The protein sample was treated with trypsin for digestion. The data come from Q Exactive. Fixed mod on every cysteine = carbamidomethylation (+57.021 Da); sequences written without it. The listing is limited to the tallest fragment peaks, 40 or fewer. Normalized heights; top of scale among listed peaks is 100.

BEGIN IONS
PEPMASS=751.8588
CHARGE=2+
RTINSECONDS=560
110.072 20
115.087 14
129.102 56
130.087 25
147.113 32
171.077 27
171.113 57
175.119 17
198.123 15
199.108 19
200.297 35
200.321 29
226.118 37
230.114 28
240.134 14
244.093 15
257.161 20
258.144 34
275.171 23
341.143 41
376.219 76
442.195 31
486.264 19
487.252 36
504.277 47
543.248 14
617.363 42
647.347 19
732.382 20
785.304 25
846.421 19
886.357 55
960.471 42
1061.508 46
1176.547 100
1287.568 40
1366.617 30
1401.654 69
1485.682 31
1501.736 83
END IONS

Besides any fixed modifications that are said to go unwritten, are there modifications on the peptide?
No, none to report.

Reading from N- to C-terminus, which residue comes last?
Lysine (K).

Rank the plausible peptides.
1. TPQDTNNDIQTQK, 0.99

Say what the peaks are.
ion	m/z
y1-18	129.10
y1-17	130.09
y1	147.11
a2	171.11
internal PQ-28	198.12
b2	199.11
internal PQ	226.12
internal QT	230.11
internal QD	244.09
y2-18	257.16
y2-17	258.14
y2	275.17
internal PQD	341.14
y3	376.22
b4	442.20
y4-18	486.26
y4-17	487.25
y4	504.28
b5	543.25
y5	617.36
y6	732.38
y7	846.42
b8	886.36
y8	960.47
y9	1061.51
y10	1176.55
y11-17	1287.57
y12	1401.65